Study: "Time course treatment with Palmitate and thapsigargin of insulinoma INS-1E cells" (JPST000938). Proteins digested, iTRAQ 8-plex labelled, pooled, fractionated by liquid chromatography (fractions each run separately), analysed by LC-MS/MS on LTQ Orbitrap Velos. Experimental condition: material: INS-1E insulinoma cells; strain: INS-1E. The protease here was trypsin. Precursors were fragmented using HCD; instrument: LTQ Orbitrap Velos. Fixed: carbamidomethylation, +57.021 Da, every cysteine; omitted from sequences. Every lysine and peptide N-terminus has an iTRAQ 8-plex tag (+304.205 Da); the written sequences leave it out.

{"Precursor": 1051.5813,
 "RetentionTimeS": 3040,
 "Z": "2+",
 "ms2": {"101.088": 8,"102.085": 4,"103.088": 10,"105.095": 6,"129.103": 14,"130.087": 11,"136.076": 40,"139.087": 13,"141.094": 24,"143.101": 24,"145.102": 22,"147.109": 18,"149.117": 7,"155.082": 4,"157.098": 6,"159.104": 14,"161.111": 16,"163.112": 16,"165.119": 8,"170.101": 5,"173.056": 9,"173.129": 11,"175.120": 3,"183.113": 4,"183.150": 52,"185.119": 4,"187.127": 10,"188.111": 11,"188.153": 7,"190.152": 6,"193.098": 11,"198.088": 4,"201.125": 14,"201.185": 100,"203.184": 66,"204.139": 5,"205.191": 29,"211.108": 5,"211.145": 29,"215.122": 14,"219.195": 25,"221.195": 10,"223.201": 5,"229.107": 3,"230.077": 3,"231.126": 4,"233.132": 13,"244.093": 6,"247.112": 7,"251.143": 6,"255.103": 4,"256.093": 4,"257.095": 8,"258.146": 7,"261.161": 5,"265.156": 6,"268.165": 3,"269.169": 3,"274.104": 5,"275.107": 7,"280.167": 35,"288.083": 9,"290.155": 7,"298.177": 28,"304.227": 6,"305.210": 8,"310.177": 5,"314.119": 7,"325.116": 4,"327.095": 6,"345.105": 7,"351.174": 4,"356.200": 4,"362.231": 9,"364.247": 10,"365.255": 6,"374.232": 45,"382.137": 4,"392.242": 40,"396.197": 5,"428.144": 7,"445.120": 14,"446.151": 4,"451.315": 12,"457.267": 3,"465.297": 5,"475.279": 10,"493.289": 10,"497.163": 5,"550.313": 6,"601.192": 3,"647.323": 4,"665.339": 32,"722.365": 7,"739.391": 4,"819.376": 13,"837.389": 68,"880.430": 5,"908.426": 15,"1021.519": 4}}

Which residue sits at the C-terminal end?
K, that is, lysine.

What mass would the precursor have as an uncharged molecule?
From (m/z − 1.00728) × 2 we get 2101.148 Da.

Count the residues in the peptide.
Its length is 15 residues.

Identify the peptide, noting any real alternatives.
1. STGDGDALPLSLGYK (very strong, 99%)

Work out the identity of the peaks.
ion	m/z
y_1	451.32
b_1	392.24
b_2	493.29
b_3	550.31
b_4	665.34
b_5	722.37
b_6	837.39
b_7	908.43
b_8	1021.52
b_2-H2O	475.28
b_4-H2O	647.32
b_6-H2O	819.38
a_1	364.25
a_2	465.30
a_7	880.43
int. GDG	230.08
int. GDA	244.09
int. TGD-H2O	256.09
int. SLG	258.15
int. TGD	274.10
int. PLS-H2O	280.17
int. DGD	288.08
int. PLS	298.18
int. GDGD	345.11
imm Y	136.08
tag ion	305.21

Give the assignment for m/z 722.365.
The peak at m/z 722.365 is assigned to b_5, which represents the first 5 residues (STGDG), charge 1+.

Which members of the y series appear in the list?
y1.

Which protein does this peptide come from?
Diphosphomevalonate decarboxylase (Mvd, Q62967, Rattus norvegicus), residues 96 to 110 (shared; other genes: 1).

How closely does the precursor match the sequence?
The calculated m/z equals 1051.5831; accordingly, the error equals -1.7 ppm.